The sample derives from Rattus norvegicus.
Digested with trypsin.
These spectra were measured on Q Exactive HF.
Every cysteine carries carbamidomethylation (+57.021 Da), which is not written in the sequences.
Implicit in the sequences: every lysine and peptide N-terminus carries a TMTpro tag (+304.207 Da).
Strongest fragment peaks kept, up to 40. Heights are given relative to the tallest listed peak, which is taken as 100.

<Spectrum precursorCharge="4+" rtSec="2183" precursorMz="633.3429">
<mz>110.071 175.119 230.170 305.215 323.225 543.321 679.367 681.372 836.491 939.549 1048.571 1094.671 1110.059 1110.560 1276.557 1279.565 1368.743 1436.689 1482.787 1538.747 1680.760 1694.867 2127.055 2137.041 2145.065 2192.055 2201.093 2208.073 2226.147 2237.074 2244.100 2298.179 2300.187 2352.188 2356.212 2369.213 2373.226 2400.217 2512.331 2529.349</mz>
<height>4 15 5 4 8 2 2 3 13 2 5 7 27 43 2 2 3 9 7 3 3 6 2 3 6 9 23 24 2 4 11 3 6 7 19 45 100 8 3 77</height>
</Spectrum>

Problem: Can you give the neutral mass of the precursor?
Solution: 2529.342 Da, calculated as (m/z − 1.00728) × 4.

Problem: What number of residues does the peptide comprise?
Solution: Residues: 13.

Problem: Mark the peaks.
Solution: 175.119 = y1 +R | 836.491 = y4 +NKD | 1048.571 = y6 +PD | 1436.689 = y9 +CNN | 1680.760 = y11 +ED | 1094.671 = b4 | 1368.743 = b6 +CN | 1482.787 = b7 +N | 1694.867 = b9 +PD | 305.215 = intact tag

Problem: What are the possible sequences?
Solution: LKEDCNNPDNKDR
Probability: 0.99

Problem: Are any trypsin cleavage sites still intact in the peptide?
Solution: Total missed: 2 (after K2 and K11).

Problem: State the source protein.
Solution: SH3 domain-binding protein 4 (Sh3bp4, Q9JJS5), residues 803 to 815.